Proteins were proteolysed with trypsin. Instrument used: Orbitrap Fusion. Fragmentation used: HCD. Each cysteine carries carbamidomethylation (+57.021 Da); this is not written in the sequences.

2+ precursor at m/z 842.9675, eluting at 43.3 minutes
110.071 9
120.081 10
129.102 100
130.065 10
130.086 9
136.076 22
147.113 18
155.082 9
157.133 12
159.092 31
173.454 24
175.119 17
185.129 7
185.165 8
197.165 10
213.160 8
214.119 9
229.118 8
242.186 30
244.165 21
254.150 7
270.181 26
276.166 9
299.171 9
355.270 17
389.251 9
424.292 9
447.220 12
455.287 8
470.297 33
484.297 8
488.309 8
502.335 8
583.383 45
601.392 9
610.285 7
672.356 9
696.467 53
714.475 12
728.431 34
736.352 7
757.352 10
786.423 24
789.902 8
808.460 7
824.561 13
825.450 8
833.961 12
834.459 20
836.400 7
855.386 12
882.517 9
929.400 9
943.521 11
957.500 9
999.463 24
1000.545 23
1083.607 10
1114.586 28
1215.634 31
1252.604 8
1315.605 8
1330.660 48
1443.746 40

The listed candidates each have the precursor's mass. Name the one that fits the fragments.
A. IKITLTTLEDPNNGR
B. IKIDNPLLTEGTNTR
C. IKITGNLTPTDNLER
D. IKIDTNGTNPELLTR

IKIDTNGTNPELLTR, labeled D.

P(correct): 0.99
Interpreted peaks:
175.119 → y1
242.186 → b2
276.166 → y2
355.270 → b3
389.251 → y3
470.297 → b4
502.335 → y4
728.431 → y6
786.423 → y14++
825.450 → b8-H2O
833.961 → prec-H2O++
834.459 → prec-NH3++
943.521 → y8
957.500 → b9
1000.545 → y9
1114.586 → y10
1215.634 → y11
1330.660 → y12
1443.746 → y13
Probably mixed in: WTSDSASHVAYM[Oxidation]NEGDFYGNEK (3+), giving y1 147.113, y4 447.220, y5 610.285, y6 757.352, y8 929.400